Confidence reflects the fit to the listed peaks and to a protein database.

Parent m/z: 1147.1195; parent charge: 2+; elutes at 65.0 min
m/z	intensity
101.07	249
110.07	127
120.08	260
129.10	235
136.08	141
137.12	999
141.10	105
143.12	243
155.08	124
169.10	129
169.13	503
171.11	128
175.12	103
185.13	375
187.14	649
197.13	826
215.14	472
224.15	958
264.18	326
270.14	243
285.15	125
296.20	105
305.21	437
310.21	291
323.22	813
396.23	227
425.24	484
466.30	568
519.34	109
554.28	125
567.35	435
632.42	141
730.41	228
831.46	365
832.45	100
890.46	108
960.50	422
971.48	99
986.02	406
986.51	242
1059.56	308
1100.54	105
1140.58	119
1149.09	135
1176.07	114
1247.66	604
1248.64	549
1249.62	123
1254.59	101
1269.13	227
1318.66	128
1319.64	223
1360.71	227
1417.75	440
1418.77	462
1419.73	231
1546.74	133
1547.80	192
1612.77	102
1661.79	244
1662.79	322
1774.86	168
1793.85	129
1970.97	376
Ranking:
* SK[Label:13C(6)15N(2)]VPVLDEGLTSVETYTPAIR[Label:13C(6)15N(4)] 0.99
PTMs: a heavy SILAC label on K2 and a heavy SILAC label on R21 | Formula: C89[13C]12H167N19[15N]6O34 | Precursor mass error: -3.8 ppm | Explained intensity: 43% | Bonds covered: 13 of 20 | Measured neutral mass: 2292.224 Da
Identified fragments:
m/z 224.15: b2
m/z 323.22: b3
m/z 1247.66: y11
m/z 466.30: y4
m/z 425.24: PVLD internal
m/z 1417.75: y13
m/z 305.21: b3-H2O
m/z 567.35: y5
m/z 960.50: y8
m/z 986.02: y18²⁺
m/z 185.13: y1
m/z 831.46: y7
m/z 1059.56: y9
m/z 310.21: PVL internal
m/z 270.14: TPA internal
m/z 730.41: y6
m/z 136.08: immonium Y
m/z 632.42: b6
m/z 554.28: PVLDE internal
m/z 519.34: b5
m/z 296.20: VPV internal

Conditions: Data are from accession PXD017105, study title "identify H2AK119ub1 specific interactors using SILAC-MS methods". The sample was obtained from Homo sapiens. Sample conditions: strain: HEK293T; material: nuclear extract pull-down; extract: mononucleosome pull-down, in-gel digest; bait: H2AK119ub1 mononucleosome and unmodified H2A mononucleosome mixed. Peptides were produced with trypsin as the protease. MS instrument: Q Exactive | fragmentation: HCD.